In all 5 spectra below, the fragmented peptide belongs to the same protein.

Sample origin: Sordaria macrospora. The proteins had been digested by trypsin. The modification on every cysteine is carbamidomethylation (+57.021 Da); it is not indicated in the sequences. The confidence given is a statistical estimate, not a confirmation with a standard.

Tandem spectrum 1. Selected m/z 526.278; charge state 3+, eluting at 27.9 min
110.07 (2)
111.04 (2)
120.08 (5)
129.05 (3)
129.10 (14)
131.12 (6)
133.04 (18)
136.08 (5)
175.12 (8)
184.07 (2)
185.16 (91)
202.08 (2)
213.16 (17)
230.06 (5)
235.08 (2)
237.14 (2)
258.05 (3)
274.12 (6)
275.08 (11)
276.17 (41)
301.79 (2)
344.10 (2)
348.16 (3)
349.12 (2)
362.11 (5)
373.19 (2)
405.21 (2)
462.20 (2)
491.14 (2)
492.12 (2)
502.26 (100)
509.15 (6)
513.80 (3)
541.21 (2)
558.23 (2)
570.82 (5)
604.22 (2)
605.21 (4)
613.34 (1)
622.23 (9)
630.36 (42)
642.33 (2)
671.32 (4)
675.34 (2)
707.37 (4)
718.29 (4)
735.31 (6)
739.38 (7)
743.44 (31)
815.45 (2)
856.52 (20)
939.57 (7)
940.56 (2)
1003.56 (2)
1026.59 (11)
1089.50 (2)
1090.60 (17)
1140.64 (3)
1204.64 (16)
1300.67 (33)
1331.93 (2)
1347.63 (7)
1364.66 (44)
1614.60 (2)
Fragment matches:
133.04 Imm-C(cam)
175.12 y1
184.07 int NS-H2O
185.16 a2
202.08 int NS
213.16 b2
235.08 int SM[+15.9949]
274.12 int LC
275.08 int CN
276.17 y2
344.10 int CNS-H2O
348.16 int SM[+15.9949]L
349.12 int NSM[+15.9949]
362.11 int CNS
373.19 b3
405.21 y3
462.20 int NSM[+15.9949]L
502.26 y4
509.15 int CNSM[+15.9949]
613.34 y5-NH3
630.36 y5
642.33 b11-H2O++
739.38 y12++
743.44 y6
856.52 y7
1003.56 y8
1026.59 y9-CH4SO
1090.60 y9
1140.64 y10-CH4SO
1204.64 y10
1300.67 y11-CH4SO
1347.63 y11-NH3
1364.66 y11
ID: VLCNSM[+15.9949]LLKPETR
Probability: 99%

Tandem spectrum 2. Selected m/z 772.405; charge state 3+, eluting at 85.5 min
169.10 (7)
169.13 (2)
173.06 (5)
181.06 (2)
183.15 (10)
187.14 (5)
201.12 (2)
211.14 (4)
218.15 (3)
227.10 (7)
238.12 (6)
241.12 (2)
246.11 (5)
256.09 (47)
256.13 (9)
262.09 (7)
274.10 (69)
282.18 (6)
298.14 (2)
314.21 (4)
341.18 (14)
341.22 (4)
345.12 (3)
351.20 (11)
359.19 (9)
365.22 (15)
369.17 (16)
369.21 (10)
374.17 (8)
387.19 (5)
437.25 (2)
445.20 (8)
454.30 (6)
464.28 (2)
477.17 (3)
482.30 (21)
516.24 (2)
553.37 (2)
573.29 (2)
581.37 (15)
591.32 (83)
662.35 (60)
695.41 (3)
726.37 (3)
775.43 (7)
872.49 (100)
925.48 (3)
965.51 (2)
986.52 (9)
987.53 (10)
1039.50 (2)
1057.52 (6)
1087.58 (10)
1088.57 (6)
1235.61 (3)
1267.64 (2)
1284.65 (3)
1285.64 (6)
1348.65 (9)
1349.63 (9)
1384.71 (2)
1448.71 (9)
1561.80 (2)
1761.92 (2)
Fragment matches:
169.10 int PA
173.06 b2
183.15 int LP-CO
201.12 y2-NH3
211.14 int LP
218.15 y2
227.10 int PE
238.12 int PAS-H2O
246.11 a3
256.09 b3-H2O
256.13 int PAS
262.09 int NM[+15.9949]
274.10 b3
282.18 int LPA
298.14 int APE
314.21 int SLL
359.19 a4
365.22 y3
369.21 int LPAS
374.17 int PEF
387.19 b4
445.20 int APEF
477.17 int NM[+15.9949]TN
482.30 int PASLL
581.37 int PASLLV
591.32 y5
662.35 y6
775.43 y7
872.49 y8
1087.58 y10
1284.65 y12-CH4SO
1348.65 y12
ID: GDTLPASLLVNM[+15.9949]TNPIAPEFAK
Probability: 99%

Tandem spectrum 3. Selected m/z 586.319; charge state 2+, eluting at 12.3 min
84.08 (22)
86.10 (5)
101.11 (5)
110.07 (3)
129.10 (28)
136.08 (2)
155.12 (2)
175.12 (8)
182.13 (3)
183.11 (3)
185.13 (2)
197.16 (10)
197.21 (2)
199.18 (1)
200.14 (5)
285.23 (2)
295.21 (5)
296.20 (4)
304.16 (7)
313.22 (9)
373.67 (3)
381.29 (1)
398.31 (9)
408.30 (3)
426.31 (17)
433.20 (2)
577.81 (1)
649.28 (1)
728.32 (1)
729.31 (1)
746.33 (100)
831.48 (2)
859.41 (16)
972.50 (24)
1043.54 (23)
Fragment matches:
86.10 Imm-L/I
101.11 a1
175.12 y1
182.13 b2-H2O
183.11 b2-NH3
185.13 int AL
200.14 b2
285.23 a3
295.21 b3-H2O
296.20 b3-NH3
304.16 y2
313.22 b3
373.67 y6++
398.31 a4
408.30 b4-H2O
426.31 b4
433.20 y3
577.81 parent-NH3++
649.28 y5
728.32 y6-H2O
729.31 y6-NH3
746.33 y6
859.41 y7
972.50 y8
1043.54 y9
ID: KALLPSEEER
Probability: 99%

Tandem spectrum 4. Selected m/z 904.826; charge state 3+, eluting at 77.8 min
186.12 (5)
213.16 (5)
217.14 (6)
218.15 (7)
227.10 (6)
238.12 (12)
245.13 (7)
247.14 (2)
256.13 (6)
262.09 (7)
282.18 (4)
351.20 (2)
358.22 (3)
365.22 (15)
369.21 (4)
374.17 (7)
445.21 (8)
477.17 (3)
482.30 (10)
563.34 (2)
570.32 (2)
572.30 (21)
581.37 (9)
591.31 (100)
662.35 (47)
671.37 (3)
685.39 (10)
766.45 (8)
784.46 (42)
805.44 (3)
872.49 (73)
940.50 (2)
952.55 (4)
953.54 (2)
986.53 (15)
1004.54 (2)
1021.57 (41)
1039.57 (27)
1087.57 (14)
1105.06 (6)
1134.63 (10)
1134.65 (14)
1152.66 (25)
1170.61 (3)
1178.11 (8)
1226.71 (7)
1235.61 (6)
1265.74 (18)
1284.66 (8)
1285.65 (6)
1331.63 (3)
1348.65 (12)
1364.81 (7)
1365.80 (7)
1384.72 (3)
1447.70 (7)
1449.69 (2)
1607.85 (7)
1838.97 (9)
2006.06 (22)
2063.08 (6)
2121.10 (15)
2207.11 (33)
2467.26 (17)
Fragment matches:
186.12 int GK
213.16 b2
218.15 y2
227.10 int PE
238.12 int PAS-H2O
256.13 int PAS
262.09 int NM[+15.9949]
282.18 int LPA
365.22 y3
369.21 int LPAS
374.17 int PEF
445.21 int APEF
477.17 int NM[+15.9949]TN
482.30 int PASLL
570.32 b6
581.37 int PASLLV
591.31 y5
662.35 y6
671.37 b7
766.45 b8-H2O
784.46 b8
872.49 y8
952.55 b10
986.53 y9
1039.57 b11
1087.57 y10
1134.65 b12-H2O
1152.66 b12
1170.61 y11-CH4SO
1265.74 b13
1284.66 y12-CH4SO
1331.63 y12-NH3
1348.65 y12
1364.81 b14
1447.70 y13
ID: VLGKGDTLPASLLVNM[+15.9949]TNPIAPEFAK
Probability: 99%

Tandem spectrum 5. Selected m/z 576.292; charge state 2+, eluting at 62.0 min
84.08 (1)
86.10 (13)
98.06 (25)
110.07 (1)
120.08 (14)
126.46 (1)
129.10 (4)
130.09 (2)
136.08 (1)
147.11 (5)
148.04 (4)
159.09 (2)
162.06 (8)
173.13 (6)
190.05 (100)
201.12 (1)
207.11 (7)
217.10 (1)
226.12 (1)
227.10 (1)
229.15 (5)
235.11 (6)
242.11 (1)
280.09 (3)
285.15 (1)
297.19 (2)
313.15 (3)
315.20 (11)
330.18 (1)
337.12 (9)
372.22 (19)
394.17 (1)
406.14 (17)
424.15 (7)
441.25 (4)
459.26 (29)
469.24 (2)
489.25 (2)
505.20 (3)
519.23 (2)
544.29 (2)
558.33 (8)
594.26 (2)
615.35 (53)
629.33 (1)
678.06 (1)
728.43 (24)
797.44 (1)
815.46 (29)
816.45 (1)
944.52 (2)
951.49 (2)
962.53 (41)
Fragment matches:
84.08 Imm-K-NH3
86.10 Imm-L/I
120.08 Imm-F
129.10 y1-H2O
130.09 y1-NH3
147.11 y1
162.06 a1
190.05 b1
201.12 y2-NH3
207.11 int FS-CO
217.10 int FS-H2O
226.12 int GPA
235.11 int FS
242.11 int SGP
297.19 y3-H2O
313.15 int SGPA
315.20 y3
337.12 b2
372.22 y4
406.14 b3-H2O
424.15 b3
441.25 y5-H2O
459.26 y5
519.23 b4-H2O
544.29 parent-CH4SO++
594.26 b5
615.35 y7
629.33 b6-CH4SO
728.43 y8
815.46 y9
944.52 y10-H2O
962.53 y10
ID: [+42.0106]-M[+15.9949]FSIGVSGPAK
Probability: 99%

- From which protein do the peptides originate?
  Guanine nucleotide exchange factor synembryn (SMACR_04831, A0A8S8ZYK4).

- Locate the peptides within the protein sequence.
  MFSIGVSGPAK (1-11), VLCNSMLLKPETR (84-96), KALLPSEEER (309-318), VLGKGDTLPASLLVNMTNPIAPEFAK (321-346), GDTLPASLLVNMTNPIAPEFAK (325-346).

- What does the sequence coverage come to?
  13% of the sequence (60 out of 478 residues).